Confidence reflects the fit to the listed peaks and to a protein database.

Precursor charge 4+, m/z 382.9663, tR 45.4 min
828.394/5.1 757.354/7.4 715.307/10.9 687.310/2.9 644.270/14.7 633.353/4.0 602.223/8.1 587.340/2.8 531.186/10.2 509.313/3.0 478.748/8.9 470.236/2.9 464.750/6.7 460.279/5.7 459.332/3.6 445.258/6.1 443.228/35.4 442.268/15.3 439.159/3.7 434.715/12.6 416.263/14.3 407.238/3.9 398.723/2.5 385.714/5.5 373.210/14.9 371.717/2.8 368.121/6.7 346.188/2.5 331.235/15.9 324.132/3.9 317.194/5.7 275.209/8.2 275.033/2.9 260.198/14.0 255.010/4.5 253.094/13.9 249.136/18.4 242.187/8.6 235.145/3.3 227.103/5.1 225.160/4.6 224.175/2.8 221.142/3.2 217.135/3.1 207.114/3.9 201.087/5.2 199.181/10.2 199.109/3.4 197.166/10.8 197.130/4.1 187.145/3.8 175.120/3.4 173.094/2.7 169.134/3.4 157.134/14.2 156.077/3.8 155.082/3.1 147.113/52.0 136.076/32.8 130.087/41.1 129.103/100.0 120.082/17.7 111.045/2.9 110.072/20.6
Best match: KIIYDHDALEAIK (secure, 99%)
PTMs: none | Elemental formula: C70H113N17O21 | Precursor error: +4.2 ppm
Marked peaks:
129.103 y1-H2O
147.113 y1
130.087 y1-NH3
443.228 b7 2+
136.076 imm Y
110.072 imm H
331.235 y3
442.268 y4-H2O
260.198 y2
253.094 internal-DH
434.715 b7-NH3 2+
531.186 internal-YDHD
478.748 b8 2+
242.187 b2
368.121 internal-DHD
460.279 y4
385.714 b6 2+
201.087 internal-EA
225.160 b2-NH3
324.132 internal-HDA
439.159 internal-DHDA
169.134 b3-H2O 2+
470.236 b8-NH3 2+
224.175 b2-H2O
173.094 internal-EA-CO

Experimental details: The study's record names Candidatus Kuenenia stuttgartensis and Candidatus Brocadia sapporoensis. Experimental condition: material: enrichment culture biomass. Enzyme: trypsin. Fragment spectra were generated by HCD and measured on Q Exactive.